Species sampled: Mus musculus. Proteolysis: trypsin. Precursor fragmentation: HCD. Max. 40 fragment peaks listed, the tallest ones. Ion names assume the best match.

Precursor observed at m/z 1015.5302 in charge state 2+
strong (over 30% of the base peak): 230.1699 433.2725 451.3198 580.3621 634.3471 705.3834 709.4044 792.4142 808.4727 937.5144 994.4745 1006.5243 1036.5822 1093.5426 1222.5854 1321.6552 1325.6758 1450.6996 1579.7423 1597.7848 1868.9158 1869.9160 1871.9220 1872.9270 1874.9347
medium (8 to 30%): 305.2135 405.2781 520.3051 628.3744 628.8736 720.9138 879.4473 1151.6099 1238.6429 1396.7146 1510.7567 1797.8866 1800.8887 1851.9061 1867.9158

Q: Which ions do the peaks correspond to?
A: y1 +K(+304.21) = 451.3198 | y2 +E = 580.3621 | y3 +E = 709.4044 | y4 +V = 808.4727 | y5 +E = 937.5144 | y6 +V = 1036.5822 | y7 +D = 1151.6099 | y8 +S = 1238.6429 | y9 +S = 1325.6758 | y10 +A = 1396.7146 | y11 +N = 1510.7567 | y12 +S = 1597.7848 | b1 +(+304.21)-Q = 433.2725 | b2 +S = 520.3051 | b3 +N = 634.3471 | b4 +A = 705.3834 | b5 +S = 792.4142 | b6 +S = 879.4473 | b7 +D = 994.4745 | b8 +V = 1093.5426 | b9 +E = 1222.5854 | b10 +V = 1321.6552 | b11 +E = 1450.6996 | b12 +E = 1579.7423 | a1 = 405.2781 | prec-H2O++ = 1006.5243 | whole tag = 305.2135

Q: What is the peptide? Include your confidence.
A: (+304.21)-QSNASSDVEVEEK(+304.21)
Confidence in the match: 99%
Runners-up: nothing close

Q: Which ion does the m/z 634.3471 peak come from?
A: That peak, m/z 634.3471, is b3: the first 3 residues (QSN), charge 1+.

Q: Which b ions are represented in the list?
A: b1, b2, b3, b4, b5, b6, b7, b8, b9, b10, b11 and b12.

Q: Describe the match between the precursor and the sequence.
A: The expected m/z is 1015.5303, making the error -0.1 ppm.

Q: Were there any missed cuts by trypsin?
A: Missed sites: 0.